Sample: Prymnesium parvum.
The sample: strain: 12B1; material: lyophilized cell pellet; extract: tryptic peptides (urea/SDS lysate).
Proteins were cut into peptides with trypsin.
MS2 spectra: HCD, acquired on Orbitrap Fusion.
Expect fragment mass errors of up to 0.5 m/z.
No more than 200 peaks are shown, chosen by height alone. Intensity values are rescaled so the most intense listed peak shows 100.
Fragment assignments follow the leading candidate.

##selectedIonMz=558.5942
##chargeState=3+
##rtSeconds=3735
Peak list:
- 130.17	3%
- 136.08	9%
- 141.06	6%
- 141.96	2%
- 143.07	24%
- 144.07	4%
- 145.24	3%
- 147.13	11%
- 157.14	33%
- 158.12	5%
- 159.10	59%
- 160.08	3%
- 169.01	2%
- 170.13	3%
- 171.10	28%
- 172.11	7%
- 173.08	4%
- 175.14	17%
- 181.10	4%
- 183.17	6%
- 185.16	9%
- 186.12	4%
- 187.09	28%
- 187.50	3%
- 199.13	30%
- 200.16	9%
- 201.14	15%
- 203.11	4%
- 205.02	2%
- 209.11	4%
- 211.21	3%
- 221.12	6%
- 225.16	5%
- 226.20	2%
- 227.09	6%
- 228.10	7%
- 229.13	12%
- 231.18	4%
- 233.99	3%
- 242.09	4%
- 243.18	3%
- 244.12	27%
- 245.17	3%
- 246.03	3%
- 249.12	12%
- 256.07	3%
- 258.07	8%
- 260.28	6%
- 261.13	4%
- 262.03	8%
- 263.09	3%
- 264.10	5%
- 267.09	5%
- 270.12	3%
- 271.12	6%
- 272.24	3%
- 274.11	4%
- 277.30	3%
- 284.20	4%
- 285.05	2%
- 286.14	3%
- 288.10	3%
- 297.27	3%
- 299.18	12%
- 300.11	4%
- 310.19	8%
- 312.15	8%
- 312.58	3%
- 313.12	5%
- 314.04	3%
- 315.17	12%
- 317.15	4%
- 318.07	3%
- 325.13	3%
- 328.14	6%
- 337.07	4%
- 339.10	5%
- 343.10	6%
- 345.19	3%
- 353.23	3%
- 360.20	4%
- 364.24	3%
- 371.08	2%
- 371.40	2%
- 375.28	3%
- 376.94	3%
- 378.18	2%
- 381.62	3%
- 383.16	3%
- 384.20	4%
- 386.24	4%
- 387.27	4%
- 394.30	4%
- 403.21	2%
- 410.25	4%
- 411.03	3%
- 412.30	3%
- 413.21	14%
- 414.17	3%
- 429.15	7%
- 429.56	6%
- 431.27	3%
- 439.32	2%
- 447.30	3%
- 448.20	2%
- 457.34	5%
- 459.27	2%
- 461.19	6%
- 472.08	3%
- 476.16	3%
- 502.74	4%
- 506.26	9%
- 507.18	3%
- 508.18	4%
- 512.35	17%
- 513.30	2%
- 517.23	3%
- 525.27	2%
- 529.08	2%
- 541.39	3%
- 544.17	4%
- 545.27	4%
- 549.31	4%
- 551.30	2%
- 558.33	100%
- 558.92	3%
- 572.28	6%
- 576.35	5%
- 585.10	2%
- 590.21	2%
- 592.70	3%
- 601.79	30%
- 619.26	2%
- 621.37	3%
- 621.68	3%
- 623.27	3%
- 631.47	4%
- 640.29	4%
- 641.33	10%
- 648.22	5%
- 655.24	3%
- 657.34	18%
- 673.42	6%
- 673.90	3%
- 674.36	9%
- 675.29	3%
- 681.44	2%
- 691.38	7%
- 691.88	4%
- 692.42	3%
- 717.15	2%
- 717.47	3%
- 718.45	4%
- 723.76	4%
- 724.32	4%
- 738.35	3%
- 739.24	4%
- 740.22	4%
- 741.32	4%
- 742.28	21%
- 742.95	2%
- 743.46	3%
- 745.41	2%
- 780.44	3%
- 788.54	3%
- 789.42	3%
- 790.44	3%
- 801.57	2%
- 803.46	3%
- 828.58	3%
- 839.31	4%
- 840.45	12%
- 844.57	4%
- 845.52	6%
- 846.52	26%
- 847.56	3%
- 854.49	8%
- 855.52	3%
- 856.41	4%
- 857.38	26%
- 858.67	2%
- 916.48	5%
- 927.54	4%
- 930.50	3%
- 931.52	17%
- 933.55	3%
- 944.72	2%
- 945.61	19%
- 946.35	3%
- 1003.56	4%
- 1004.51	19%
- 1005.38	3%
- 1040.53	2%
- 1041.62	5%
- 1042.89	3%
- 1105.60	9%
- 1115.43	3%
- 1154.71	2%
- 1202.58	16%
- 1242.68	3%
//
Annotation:
y1 175.14
y2 312.15
y3 413.21
y4 512.35
y5 641.33
y6 742.28
y7 857.38
y7²⁺ 429.15
y8 1004.51
y9 1105.60
y10 1202.58
y10²⁺ 601.79
b2 187.09
b3 244.12
b4 343.10
y1-H2O 157.14
y11-H2O²⁺ 657.34
a2 159.10
a4 315.17
y3 iso1 414.17
y4 iso1 513.30
y8 iso1 1005.38
Peptide candidates: {"DAGVEPTFDTEVTHR": 0.99}
Error: -5.1 ppm; Explained intensity: 29%; Bond coverage: 13 of 14; Taxon: Prymnesium parvum; Neutral mass: 1672.761 Da